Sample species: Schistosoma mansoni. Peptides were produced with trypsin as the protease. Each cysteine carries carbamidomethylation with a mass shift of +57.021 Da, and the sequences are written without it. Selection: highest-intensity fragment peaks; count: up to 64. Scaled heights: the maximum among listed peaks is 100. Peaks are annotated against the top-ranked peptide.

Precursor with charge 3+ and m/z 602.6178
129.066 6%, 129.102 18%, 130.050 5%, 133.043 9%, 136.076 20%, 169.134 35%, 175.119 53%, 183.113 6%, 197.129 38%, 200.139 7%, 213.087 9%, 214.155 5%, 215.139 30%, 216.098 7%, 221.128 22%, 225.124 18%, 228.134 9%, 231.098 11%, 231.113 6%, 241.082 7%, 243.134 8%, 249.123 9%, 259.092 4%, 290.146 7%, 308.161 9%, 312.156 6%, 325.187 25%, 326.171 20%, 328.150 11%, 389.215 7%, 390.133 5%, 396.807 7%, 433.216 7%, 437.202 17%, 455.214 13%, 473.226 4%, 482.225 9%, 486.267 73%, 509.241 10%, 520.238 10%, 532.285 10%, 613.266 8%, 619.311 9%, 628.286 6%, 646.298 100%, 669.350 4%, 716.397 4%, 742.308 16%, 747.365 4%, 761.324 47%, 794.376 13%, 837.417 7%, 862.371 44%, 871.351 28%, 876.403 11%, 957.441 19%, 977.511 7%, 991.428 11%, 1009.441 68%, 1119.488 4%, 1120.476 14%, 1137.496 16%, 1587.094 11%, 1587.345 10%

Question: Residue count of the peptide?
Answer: 15 residues in total.

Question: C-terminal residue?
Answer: Arginine, symbol R.

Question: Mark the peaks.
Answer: imm(C(cam)) 133.043 | int. PV-CO 169.134 | y_1+ 175.119 | int. PV 197.129 | int. VQ-CO 200.139 | int. TE-H2O 213.087 | a_2+ 215.139 | int. FT-CO 221.128 | b_2-H2O+ 225.124 | int. VQ 228.134 | int. TE 231.098 | int. FT-H2O 231.113 | b_2+ 243.134 | int. FT 249.123 | y_2+ 290.146 | int. PVD 312.156 | int. PVQ 325.187 | b_3-H2O+ 326.171 | int. TEP 328.150 | y_3+ 389.215 | b_4-H2O+ 455.214 | b_4+ 473.226 | y_4+ 486.267 | y_5-H2O+ 628.286 | y_5+ 646.298 | b_6+ 669.350 | y_6+ 761.324 | y_7+ 862.371 | y_8-H2O+ 991.428 | y_8+ 1009.441 | y_9-H2O+ 1119.488 | y_9-NH3+ 1120.476 | y_9+ 1137.496

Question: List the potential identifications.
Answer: ELTEPVQFTDCPVDR
Est. probability: 99%

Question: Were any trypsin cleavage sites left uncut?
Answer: No missed sites.

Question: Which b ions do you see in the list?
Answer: b2, b4 and b6.